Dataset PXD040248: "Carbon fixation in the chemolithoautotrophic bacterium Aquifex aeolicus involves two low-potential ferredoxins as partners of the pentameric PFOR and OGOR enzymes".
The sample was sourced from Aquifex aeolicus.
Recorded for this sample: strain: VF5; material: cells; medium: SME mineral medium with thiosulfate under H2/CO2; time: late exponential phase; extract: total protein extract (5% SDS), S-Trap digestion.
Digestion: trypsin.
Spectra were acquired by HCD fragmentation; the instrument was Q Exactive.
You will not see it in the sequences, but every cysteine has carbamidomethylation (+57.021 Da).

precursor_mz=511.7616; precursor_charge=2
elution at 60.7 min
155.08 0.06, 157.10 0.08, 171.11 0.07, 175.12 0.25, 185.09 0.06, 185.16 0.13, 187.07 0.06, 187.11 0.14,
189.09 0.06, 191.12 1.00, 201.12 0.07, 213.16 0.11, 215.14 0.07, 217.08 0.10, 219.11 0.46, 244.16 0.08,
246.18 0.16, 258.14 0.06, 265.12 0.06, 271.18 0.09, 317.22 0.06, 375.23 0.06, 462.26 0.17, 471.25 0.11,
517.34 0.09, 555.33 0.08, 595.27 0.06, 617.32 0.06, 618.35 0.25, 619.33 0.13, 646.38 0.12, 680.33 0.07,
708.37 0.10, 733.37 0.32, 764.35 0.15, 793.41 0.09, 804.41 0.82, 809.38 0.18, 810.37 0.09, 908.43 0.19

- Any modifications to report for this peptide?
  The answer is no.

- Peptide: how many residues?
  Its length is 10 residues.

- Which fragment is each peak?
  {"246.18": "y2", "375.23": "y3", "462.26": "y4", "618.35": "y6", "733.37": "y7", "804.41": "y8", "219.11": "b2", "191.12": "a2", "157.10": "int(GV)", "187.07": "int(AD)", "187.11": "int(VS)", "189.09": "int(SE-CO)", "217.08": "int(SE)"}

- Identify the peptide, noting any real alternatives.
  AFADGVSEVK (secure, 99%)

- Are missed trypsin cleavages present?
  There are none.

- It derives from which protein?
  3-phosphoshikimate 1-carboxyvinyltransferase (aroA, O67494), residues 327 to 336.

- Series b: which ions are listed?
  b2.